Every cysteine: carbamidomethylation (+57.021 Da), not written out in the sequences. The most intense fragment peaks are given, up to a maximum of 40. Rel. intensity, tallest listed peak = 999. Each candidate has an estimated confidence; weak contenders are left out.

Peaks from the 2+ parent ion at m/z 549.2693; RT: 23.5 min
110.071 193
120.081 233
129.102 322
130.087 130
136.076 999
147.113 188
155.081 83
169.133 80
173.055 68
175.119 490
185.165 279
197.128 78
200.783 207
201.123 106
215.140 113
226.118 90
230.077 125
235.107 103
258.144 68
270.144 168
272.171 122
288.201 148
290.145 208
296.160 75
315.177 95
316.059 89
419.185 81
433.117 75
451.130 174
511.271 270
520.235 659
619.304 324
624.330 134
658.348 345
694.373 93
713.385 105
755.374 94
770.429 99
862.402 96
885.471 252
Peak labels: y1-H2O = 129.102, y1-NH3 = 130.087, imm. Y = 136.076, y1 = 147.113, b2 = 230.077, y2-NH3 = 258.144, y5 = 624.330, y6 = 755.374
Matches:
1. NDIMSVYQK [near certain, 99%]
Mods: none
Elemental formula: C47H76N12O16S
Calculated monoisotopic mass: 1096.5223 Da
Precursor neutral mass: 1096.524 Da
Order not fixed by the main ion series: N1-D2, S5-Q8

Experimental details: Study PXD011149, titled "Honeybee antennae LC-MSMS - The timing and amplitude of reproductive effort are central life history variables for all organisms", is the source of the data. Organism of origin: Apis mellifera. Peptides were produced with trypsin as the protease. Instrument for these spectra: Q Exactive.